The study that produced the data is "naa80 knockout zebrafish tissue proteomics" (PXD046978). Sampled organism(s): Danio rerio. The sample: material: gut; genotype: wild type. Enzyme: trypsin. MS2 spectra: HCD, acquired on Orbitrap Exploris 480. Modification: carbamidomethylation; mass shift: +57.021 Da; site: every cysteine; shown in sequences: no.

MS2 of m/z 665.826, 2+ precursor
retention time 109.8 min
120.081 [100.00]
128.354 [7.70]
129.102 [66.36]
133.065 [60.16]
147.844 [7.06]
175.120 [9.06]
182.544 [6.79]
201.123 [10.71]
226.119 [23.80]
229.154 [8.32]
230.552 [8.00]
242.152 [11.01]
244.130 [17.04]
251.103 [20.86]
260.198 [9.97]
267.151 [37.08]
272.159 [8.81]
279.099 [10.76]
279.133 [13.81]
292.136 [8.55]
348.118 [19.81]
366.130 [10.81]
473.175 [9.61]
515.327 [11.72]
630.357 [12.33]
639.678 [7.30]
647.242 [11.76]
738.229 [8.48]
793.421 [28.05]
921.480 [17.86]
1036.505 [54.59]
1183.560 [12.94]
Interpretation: FFDQYDNLIR
Probability: 0.99
Alternatives: none
PTMs: none | Molecular formula: C62H87N15O18 | Share of listed intensity explained: 46% | Backbone bonds with an ion: 6 of 9 | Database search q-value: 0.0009 | Measured neutral mass: 1329.637 Da | Termini: one end was not made by the enzyme
Peak annotations: 175.12 y1, 515.33 y4, 630.36 y5, 793.42 y6, 921.48 y7, 1036.51 y8, 267.15 a2, 251.10 int. YD-CO, 279.10 int. YD, 120.08 F immonium